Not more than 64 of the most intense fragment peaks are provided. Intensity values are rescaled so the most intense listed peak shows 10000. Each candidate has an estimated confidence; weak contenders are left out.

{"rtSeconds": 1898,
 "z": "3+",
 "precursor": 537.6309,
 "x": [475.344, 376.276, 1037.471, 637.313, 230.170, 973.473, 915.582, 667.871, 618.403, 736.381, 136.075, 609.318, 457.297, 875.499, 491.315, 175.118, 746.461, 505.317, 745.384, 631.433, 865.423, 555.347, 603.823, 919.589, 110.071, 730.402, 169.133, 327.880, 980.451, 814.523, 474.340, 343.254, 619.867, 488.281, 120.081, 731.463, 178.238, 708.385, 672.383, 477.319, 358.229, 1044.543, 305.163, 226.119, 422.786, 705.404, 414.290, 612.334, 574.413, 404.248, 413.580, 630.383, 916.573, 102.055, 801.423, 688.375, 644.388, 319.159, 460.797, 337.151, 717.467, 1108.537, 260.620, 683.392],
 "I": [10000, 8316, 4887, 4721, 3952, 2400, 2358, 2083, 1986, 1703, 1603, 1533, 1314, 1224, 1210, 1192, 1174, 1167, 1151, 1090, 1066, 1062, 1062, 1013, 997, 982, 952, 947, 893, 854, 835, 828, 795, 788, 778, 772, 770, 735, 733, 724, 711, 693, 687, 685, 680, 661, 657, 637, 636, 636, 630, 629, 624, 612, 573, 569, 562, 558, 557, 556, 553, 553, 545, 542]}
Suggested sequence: RFSM[Oxidation]VVEDGVVK[TMT6plex] (confidence 0.99)
Formula: C68[13C]4H120N17[15N]O21S
Calculated mass: 1609.8701 Da
Mass error: +0.5 ppm
Bonds covered: 7 of 11
Taxon: Felis catus
Order taken from the database: R1-V5
Labelled peaks:
102.06,imm. E
120.08,imm. F
230.17,tag ion
260.62,b4-H2O^2+
319.16,b5^2+
376.28,y1
475.34,y2
574.41,y3
609.32,a5
631.43,y4
637.31,b5
672.38,b6-CH4SO
708.39,a6
736.38,b6
746.46,y5
801.42,b7-CH4SO
865.42,b7
875.50,y6
973.47,b9-CH4SO
980.45,b8
1037.47,b9

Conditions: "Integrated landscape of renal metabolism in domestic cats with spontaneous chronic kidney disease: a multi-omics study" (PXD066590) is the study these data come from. The sample comes from Felis catus. The protease here was trypsin. Instrument for these spectra: Orbitrap Fusion Lumos.